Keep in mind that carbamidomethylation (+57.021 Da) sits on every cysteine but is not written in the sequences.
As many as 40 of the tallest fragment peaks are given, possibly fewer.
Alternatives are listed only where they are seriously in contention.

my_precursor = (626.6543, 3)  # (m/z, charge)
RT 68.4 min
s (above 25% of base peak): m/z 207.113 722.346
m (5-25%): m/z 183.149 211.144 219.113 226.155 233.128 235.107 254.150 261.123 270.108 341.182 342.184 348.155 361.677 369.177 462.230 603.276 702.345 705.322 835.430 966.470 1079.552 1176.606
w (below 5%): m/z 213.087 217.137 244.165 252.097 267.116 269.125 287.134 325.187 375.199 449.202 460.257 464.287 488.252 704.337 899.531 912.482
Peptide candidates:
- AYVDPGVPLMLPYSAER (high, 99%)
Mods: none; Chemical formula: C86H132N20O25S; Matched intensity: 89%; Cleavages seen: 10 of 16; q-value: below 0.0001; Species: Leishmania mexicana; Measured neutral mass: 1876.941 Da; Order not fixed by the main ion series: A1-Y2, V3-D4, P5-G6, P12-Y13, A15-R17
What each peak is: 183.149 is PL-CO internal | 207.113 is a2 | 211.144 is PL internal | 213.087 is DP internal | 233.128 is PY-CO internal | 235.107 is b2 | 254.150 is PGV internal | 261.123 is PY internal | 270.108 is DPG internal | 287.134 is y2-NH3 | 342.184 is PLM internal | 348.155 is PYS internal | 361.677 is y6++ | 369.177 is VDPG internal | 375.199 is y3 | 449.202 is b4 | 462.230 is y4 | 464.287 is PGVPL internal | 603.276 is b6 | 702.345 is b7 | 704.337 is y6-H2O | 705.322 is y6-NH3 | 722.346 is y6 | 835.430 is y7 | 912.482 is b9 | 966.470 is y8 | 1079.552 is y9 | 1176.606 is y10

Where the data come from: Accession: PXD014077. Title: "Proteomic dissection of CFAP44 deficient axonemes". Taxon: Leishmania mexicana MHOM/GT/2001/U1103. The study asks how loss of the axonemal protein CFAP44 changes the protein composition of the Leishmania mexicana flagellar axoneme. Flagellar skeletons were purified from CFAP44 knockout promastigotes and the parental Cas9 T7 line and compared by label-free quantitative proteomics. The sample: strain: MHOM/GT/2001/U1103 Cas9 T7; material: flagellar skeletons (axonemes) of promastigotes; genotype: parental (Cas9 T7); extract: detergent- and salt-insoluble flagellar skeleton fraction. The proteins underwent trypsin digestion. MS/MS on Q Exactive, fragmentation by HCD.